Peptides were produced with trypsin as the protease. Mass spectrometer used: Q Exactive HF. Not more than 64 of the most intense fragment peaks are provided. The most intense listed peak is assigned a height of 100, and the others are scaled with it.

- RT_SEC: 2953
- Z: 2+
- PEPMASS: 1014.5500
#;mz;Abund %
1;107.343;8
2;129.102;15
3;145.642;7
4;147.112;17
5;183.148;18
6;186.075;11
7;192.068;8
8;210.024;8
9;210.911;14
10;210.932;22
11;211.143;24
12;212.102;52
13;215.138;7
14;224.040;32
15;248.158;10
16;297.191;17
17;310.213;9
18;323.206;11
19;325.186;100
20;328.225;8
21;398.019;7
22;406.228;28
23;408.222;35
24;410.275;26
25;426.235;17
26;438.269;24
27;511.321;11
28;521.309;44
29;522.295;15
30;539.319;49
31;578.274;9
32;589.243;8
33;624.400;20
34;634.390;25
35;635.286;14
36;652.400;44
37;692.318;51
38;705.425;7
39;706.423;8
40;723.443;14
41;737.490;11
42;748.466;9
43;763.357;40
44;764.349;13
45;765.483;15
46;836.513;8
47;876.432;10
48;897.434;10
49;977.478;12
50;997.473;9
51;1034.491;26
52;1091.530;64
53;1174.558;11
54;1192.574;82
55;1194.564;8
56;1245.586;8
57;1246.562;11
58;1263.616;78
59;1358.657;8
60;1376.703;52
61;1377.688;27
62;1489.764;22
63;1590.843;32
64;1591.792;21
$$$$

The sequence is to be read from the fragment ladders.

With m/z 1014.5500 and charge 2+, the precursor has a neutral mass of 2027.085 Da.

Start at 19.018 (water plus a proton) and follow the y series from the C-terminus:
y1 147.112: +128.094 = K
y2 248.158: +101.046 = T
y4 406.228: +158.070 = possibly A + S, or G + T
y6 578.274: +172.046 = possibly D + G
y? 692.318: +114.044 = a gap consistent with N, or G + G
y? 763.357: +71.039 = A
y? 876.432: +113.075 = L/I
y? 977.478: +101.046 = T
y? 1034.491: +57.013 = G
y? 1091.530: +57.039 = G
y? 1192.574: +101.044 = T
y? 1263.616: +71.042 = A
y? 1376.703: +113.087 = L/I
y? 1590.843: +214.140 = possibly L/I + T
Last y ion to MH+: 437.25 = a gap, not read here

b series (read from the N-terminus; start 1.007, a proton):
b2 211.143: +210.136 = possibly L/I + P
b3 325.186: +114.043 = N
b4 438.269: +113.083 = L/I
b5 539.319: +101.050 = T
b6 652.400: +113.081 = L/I
b7 765.483: +113.083 = L/I
b8 836.513: +71.030 = A

Sequence with mass gaps: <210.136>NLTLLATGGTLA<114.044><172.046><158.070>TK. Read L as L or I.

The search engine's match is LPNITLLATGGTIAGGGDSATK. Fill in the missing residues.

- LP: calculated 210.137, observed 210.136
- GG: calculated 114.043, observed 114.044
- GD: calculated 172.048, observed 172.046
- SA: calculated 158.069, observed 158.070
The whole peptide comes to 2027.090 Da, against 2027.085 measured.

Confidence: almost certain
Peak labels:
- y1-18, 129.10
- y1, 147.11
- a2, 183.15
- b2, 211.14
- PN internal, 212.10
- IT internal, 215.14
- y2, 248.16
- a3, 297.19
- b3, 325.19
- y4, 406.23
- a4, 410.28
- PNIT internal, 426.24
- b4, 438.27
- a5, 511.32
- b5-18, 521.31
- b5-17, 522.30
- b5, 539.32
- y6, 578.27
- b6-18, 634.39
- b6, 652.40
- y8, 692.32
- a7, 737.49
- b7-17, 748.47
- y9, 763.36
- b7, 765.48
- b8, 836.51
- y10, 876.43
- y11, 977.48
- y12, 1034.49
- y13, 1091.53
- y14-18, 1174.56
- y14, 1192.57
- y15-18, 1245.59
- y15, 1263.62
- y16, 1376.70
- y17, 1489.76
- y18, 1590.84